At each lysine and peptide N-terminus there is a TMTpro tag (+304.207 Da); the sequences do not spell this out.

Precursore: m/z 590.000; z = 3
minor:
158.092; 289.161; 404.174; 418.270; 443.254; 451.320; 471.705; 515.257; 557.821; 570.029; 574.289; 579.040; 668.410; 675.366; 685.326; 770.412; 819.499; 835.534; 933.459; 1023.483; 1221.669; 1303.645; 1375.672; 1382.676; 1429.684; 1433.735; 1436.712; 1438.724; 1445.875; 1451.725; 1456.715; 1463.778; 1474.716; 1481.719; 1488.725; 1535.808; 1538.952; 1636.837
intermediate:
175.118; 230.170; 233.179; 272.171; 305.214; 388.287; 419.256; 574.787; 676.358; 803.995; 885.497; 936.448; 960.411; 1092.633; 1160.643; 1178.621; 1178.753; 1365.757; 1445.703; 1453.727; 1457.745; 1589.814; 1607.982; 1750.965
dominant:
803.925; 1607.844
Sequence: NQEQEKVER
Match confidence: 99%
Elemental formula: C62[13C]14H128N18[15N]4O25
Theoretical neutral mass: 1766.9772 Da
Share of listed intensity explained: 17%
Bonds covered: 6 of 8
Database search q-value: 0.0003
Source protein: Eukaryotic translation initiation factor 3 subunit C (Eif3c, Q8R1B4)
Residues: 657-665
Taxon: Mus musculus
Stretches of unproven order: Q4-E5, V7-E8
Matched peaks: y1-NH3 (158.09) | y1 (175.12) | intact tag (305.21) | y4(2+) (418.27) | b1 (419.26) | y8(2+) (675.37) | b3 (676.36) | y4 (835.53) | b5 (933.46) | y6 (1092.63) | y7 (1221.67) | b6 (1365.76)

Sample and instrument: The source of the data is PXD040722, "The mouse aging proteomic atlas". The specimen is from Mus musculus. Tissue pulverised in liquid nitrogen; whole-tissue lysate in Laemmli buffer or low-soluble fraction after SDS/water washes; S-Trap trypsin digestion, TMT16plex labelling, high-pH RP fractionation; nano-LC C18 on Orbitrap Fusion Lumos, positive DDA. Sample details: strain: C57BL/6J; genotype: wild type; mixed in run: ages 6, 15, 24 and 30 months. Proteolysis: trypsin. Analysis was carried out on Orbitrap Fusion Lumos.